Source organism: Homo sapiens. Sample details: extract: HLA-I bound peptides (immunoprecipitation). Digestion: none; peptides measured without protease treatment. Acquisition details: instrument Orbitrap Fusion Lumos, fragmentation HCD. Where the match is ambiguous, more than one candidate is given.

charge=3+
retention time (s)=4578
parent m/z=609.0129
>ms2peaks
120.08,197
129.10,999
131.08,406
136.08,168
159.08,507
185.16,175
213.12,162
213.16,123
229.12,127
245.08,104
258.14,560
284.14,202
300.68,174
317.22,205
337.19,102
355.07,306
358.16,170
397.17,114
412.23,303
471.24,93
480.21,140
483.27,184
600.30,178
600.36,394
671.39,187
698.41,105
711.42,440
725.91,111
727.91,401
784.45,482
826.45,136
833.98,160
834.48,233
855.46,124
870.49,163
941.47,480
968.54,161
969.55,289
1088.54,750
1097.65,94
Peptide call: SAVLDELKVAQAPWKAV [very high]
Modified residues: none; Chemical formula: C84H137N21O24; Matched intensity: 48%; Backbone bonds with an ion: 9 of 16; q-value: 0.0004; From protein: Carbamoyl-phosphate synthase [ammonia], mitochondrial (CPS1, P31327); Protein positions: 1093-1109; Measured neutral mass: 1824.017 Da
What each peak is:
  317.22 y3
  600.36 y5
  300.68 y5++
  671.39 y6
  870.49 y8
  969.55 y9
  1097.65 y10
  727.91 y13++
  784.45 y14++
  833.98 y15++
  159.08 b2
  258.14 b3
  131.08 a2
  358.16 int. LDE
  412.23 int. PWK
  471.24 int. LDEL
  483.27 int. APWK
  834.48 y15++ isotope
Another precursor seems to contribute: KFDDIRIYF (2+), giving y5 711.42, y6 826.45, y7 941.47, y8 1088.54